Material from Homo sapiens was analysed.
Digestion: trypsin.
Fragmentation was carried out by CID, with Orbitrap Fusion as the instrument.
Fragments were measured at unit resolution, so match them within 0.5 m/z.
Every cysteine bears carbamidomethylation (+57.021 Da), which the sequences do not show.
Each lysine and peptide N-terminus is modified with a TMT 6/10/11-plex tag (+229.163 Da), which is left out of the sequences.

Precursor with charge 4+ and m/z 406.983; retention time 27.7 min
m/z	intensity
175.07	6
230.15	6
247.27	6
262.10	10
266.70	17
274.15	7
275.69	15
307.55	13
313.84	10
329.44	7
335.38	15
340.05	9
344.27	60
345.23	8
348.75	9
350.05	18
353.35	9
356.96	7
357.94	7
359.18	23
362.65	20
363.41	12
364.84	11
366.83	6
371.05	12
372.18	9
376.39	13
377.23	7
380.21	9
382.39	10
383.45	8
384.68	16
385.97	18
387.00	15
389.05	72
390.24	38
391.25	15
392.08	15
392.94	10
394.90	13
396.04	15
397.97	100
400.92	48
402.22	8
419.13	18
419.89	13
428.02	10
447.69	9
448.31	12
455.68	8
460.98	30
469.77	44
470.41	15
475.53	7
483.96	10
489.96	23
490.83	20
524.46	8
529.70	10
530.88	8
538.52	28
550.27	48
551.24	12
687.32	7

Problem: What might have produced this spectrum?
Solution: KHLTHCQSR (very strong)

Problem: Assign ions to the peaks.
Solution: y1 (175.07), y2 (262.10), y4++ (275.69), y5++ (344.27), y6++ (394.90), b4-H2O++ (460.98), b4++ (469.77), b5++ (538.52), y4 (550.27), y4 isotope (551.24), y5 (687.32)

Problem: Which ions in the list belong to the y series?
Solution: y1, y2, y4, y5 and y6.

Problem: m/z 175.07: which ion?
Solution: The peak at m/z 175.07 is y1: the last residue (R), charge 1+.

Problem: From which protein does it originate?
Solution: Chromosome alignment-maintaining phosphoprotein 1 (CHAMP1, Q96JM3), residues 782 to 790.